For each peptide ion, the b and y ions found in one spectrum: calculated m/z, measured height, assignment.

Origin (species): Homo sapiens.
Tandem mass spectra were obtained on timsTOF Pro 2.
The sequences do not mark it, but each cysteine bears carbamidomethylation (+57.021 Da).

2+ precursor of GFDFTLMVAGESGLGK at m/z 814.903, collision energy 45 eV
374.240 704 y4
461.272 799 y5
647.336 828 y7
681.324 200 b6
718.373 999 y8
812.365 476 b7
817.441 285 y9
948.482 733 y10
1061.566 504 y11
1162.614 514 y12

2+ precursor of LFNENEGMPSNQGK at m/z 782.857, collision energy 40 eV
533.268 759 y5
618.288 807 b5
630.321 480 y6
747.331 739 b6
761.361 519 y7
804.352 547 b7
818.383 221 y8
947.425 768 y9
1061.468 999 y10
1190.511 624 y11
1304.554 423 y12
1451.622 365 y13

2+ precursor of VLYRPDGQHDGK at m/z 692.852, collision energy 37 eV
376.223 285 b3
456.220 999 y4
532.324 406 b4
584.279 642 y5
629.377 315 b5
641.300 315 y6
744.404 351 b6
853.380 363 y8
929.484 520 b8
1066.543 327 b9
1172.544 139 y10
1181.570 557 b10

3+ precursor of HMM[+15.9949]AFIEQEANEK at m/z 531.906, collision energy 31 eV
416.142 301 b3
461.235 595 y4
487.179 375 b4
590.278 668 y5
634.248 999 b5
718.337 470 y6
747.332 492 b6
847.379 389 y7
876.374 529 b7
960.463 463 y8

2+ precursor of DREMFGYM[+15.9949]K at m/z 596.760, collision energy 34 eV
294.148 360 y2
401.178 251 b3
514.233 360 y4
532.218 279 b4
679.287 347 b5
736.308 455 b6
792.342 469 y6
899.372 632 b7
921.384 999 y7
1046.407 380 b8

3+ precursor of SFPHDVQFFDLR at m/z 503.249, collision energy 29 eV
288.203 395 y2
403.230 381 y3
550.298 999 y4
584.246 683 b5
588.793 554 y9²⁺
637.320 791 y10²⁺
683.315 417 b6
697.367 618 y5
811.373 259 b7
825.425 510 y6
924.494 302 y7
958.442 180 b8
1039.521 676 y8
1176.580 172 y9

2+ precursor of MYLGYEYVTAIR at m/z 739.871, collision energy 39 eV
288.203 999 y2
295.111 640 b2
408.195 795 b3
460.288 281 y4
465.217 659 b4
559.356 495 y5
722.420 718 y6
757.323 621 b6
851.462 582 y7
920.386 737 b7
1014.525 611 y8
1071.547 921 y9
1184.631 747 y10

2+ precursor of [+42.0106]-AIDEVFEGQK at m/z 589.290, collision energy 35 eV
227.139 999 b2
342.166 256 b3
608.304 906 y5
836.415 941 y7
951.442 453 y8
1064.526 430 y9

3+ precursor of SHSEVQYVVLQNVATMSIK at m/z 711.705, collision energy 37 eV
334.654 555 b6²⁺
441.173 555 b4
465.719 698 b8²⁺
515.254 936 b9²⁺
540.241 658 b5
571.796 840 b10²⁺
579.317 380 y5
650.354 516 y6
668.300 999 b6
749.423 428 y7
831.363 967 b7
863.466 246 y8
930.432 674 b8
991.524 468 y9
1029.500 365 b9
1104.608 436 y10
1142.584 389 b10
1203.677 365 y11
1465.808 246 y13

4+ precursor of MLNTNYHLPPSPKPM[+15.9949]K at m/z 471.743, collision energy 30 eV
294.148 677 y2
391.201 457 y3
437.697 999 b7²⁺
449.247 508 y8²⁺
460.222 432 b4
591.292 390 b10²⁺
616.349 406 y5
683.335 398 b12²⁺
703.381 347 y6
712.871 737 y12²⁺
737.329 643 b6
800.433 754 y7
820.417 517 y14²⁺
869.426 279 b15²⁺
874.388 415 b7
897.486 719 y8
987.472 491 b8
1010.570 737 y9